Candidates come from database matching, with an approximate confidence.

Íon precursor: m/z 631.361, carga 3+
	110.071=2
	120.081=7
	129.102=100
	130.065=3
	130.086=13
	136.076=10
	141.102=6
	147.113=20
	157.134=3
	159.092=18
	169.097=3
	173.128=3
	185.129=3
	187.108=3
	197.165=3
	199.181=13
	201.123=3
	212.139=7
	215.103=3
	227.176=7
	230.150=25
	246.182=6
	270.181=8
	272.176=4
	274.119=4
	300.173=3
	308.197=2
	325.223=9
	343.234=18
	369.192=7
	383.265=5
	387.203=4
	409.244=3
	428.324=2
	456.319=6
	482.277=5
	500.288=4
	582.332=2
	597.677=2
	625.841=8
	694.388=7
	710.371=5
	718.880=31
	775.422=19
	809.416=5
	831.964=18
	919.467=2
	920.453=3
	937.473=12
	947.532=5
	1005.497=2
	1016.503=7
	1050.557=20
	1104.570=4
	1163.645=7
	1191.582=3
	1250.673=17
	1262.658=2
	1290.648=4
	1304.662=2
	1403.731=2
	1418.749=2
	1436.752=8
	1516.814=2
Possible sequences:
  TKLIWSILQDREYVK, confident, 99%
Molecular formula: C88H142N22O24
Calculated monoisotopic mass: 1891.0567 Da
Bonds covered: 13 of 14
Order taken from the database: R11-E12
Fragment ions: 129.102 y1-H2O | 130.086 y1-NH3 | 136.076 immonium Y | 147.113 y1 | 159.092 immonium W | 173.128 int(SI-CO) | 199.181 int(LI-CO) | 201.123 int(SI) | 212.139 b2-H2O | 227.176 int(LI) | 230.150 b2 | 246.182 y2 | 272.176 int(IW-CO) | 274.119 int(WS) | 300.173 int(IW) | 325.223 b3-H2O | 343.234 b3 | 369.192 int(IWS-H2O) | 387.203 int(IWS) | 409.244 y3 | 428.324 a4 | 456.319 b4 | 500.288 int(LIWS) | 597.677 y14+++ | 625.841 y10++ | 694.388 y5 | 710.371 y11-NH3++ | 718.880 y11++ | 775.422 y12++ | 809.416 y6 | 831.964 y13++ | 919.467 y7-H2O | 920.453 y7-NH3 | 937.473 y7 | 1050.557 y8 | 1163.645 y9 | 1250.673 y10 | 1418.749 y11-H2O | 1436.752 y11

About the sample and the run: The digesting enzyme was trypsin. Fragmentation by HCD; spectra measured on Orbitrap Exploris 480.